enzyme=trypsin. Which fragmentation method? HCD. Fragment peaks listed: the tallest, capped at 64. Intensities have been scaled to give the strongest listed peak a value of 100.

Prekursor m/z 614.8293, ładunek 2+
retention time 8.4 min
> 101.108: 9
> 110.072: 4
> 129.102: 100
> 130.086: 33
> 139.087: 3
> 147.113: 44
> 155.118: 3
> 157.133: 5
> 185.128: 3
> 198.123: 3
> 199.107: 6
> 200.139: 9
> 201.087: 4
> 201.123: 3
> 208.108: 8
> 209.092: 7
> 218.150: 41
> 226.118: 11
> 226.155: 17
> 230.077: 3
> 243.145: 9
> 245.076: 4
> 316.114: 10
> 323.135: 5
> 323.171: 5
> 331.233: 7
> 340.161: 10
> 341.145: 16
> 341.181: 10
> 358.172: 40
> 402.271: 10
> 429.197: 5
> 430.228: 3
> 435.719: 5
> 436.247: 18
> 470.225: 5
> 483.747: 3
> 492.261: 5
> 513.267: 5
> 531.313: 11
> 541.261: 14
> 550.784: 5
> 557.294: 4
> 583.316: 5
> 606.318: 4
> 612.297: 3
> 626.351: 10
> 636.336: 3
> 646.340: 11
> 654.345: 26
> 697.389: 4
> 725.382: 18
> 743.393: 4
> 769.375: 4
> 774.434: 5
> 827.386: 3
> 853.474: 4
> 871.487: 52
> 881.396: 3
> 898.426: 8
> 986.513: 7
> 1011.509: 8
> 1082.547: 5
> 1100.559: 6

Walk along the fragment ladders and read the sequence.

Precursor neutral mass is 1227.644 Da (m/z 614.8293, charge state 2+).

y ions, from the C-terminus, starting at water plus a proton (19.018):
y1 147.113: +128.095 = K
y2 218.150: +71.037 = A
y3 331.233: +113.083 = L/I
y4 402.271: +71.038 = A
y5 531.313: +129.042 = E
y6 646.340: +115.027 = D
y7 774.434: +128.094 = K
y8 871.487: +97.053 = P
y9 986.513: +115.026 = D
y10 1100.559: +114.046 = N
From the last y ion up to MH+: 128.09 = K

b ions read from the N-terminal end; the starting point is a proton (1.007):
b2 243.145: +242.138 = a gap (could be E + L/I, or K + N, in either order)
b3 358.172: +115.027 = D
b5 583.316: +225.144 = a gap (could be K + P, in either order)
b7 827.386: +244.070 = a gap (could be D + E, or M(+15.99) + P, in either order)
b8 898.426: +71.040 = A
b9 1011.509: +113.083 = L/I
b10 1082.547: +71.038 = A
From: last b ion; to: whole peptide (MH+ - H2O); difference: 128.09 = K

For the matched peptide, KNDPKDEALAK, the calculated mass is 1227.646 Da. The masses do not tell L from I, so that choice is not read from the ladders.

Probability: 0.99
Explained peaks: y1 (147.113), y2 (218.150), y3 (331.233), y4 (402.271), y5 (531.313), y6 (646.340), y7 (774.434), y8 (871.487), y8 2+ (436.247), y9 (986.513), y10 (1100.559), y10 2+ (550.784), b2 (243.145), b3 (358.172), b5 (583.316), b7 (827.386), b8 (898.426), b9 (1011.509), b10 (1082.547), y1-H2O (129.102), y1-NH3 (130.086), y2-H2O (200.139), y2-NH3 (201.123), y8-H2O (853.474), b2-NH3 (226.118), b3-H2O (340.161), b3-NH3 (341.145), b8-NH3 (881.396), a1 (101.108), prec-NH3 2+ (606.318), int AL-CO (157.133), int AL (185.128), int EA (201.087), int PK (226.155), int ND (230.077), int DE (245.076), int DEA (316.114), int DPK (341.181), int DEAL (429.197), int PKDE (470.225), int PKDEA (541.261), int PKDEAL (654.345)